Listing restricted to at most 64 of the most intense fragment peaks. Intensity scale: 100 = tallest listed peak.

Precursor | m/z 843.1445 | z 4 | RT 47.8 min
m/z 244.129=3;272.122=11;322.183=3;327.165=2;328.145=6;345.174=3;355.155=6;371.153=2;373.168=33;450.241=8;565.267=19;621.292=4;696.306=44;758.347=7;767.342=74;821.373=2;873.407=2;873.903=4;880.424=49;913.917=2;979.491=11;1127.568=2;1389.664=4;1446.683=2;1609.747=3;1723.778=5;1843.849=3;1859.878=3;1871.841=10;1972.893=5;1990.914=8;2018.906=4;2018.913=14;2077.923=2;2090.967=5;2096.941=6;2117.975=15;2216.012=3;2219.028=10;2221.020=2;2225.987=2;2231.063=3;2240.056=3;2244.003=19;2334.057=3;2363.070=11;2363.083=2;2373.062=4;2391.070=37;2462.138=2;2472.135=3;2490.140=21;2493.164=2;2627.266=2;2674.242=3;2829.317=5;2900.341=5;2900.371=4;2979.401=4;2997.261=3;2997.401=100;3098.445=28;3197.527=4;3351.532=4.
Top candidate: GDVTPASDLHHPFHLHGYDFFVIAMDQFR
Probability correct: 99%
Mass error: -10.0 ppm; Cleavages seen: 17 of 28; Source protein: Laccase BP76 (A0A0S3AND7); Protein positions: 533-561; Precursor neutral mass: 3368.549 Da
Peak annotations: 322.183 -> y2+ | 450.241 -> y3+ | 565.267 -> y4+ | 696.306 -> y5+ | 767.342 -> y6+ | 880.424 -> y7+ | 979.491 -> y8+ | 873.407 -> y14++ | 2240.056 -> y18+ | 2627.266 -> y21+ | 2829.317 -> y23+ | 2900.341 -> y24+ | 2997.401 -> y25+ | 3098.445 -> y26+ | 3197.527 -> y27+ | 272.122 -> b3+ | 373.168 -> b4+ | 2096.941 -> b19+ | 2244.003 -> b20+ | 2391.070 -> b21+ | 2490.140 -> b22+ | 2674.242 -> b24+ | 2979.401 -> y25-H2O+ | 355.155 -> b4-H2O+ | 2225.987 -> b20-H2O+ | 2373.062 -> b21-H2O+ | 2472.135 -> b22-H2O+ | 244.129 -> a3+ | 345.174 -> a4+ | 2216.012 -> a20+ | 2363.083 -> a21+ | 2462.138 -> a22+ | 371.153 -> PASD internal | 621.292 -> PASDLH internal

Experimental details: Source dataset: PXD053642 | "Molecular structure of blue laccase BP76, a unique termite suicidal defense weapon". The sample was sourced from Neocapritermes taracua. Conditions of this sample: material: purified blue laccase BP76 protein; extract: LysC and trypsin digest. Peptides were produced with trypsin as the protease. Instrument for these spectra: timsTOF SCP.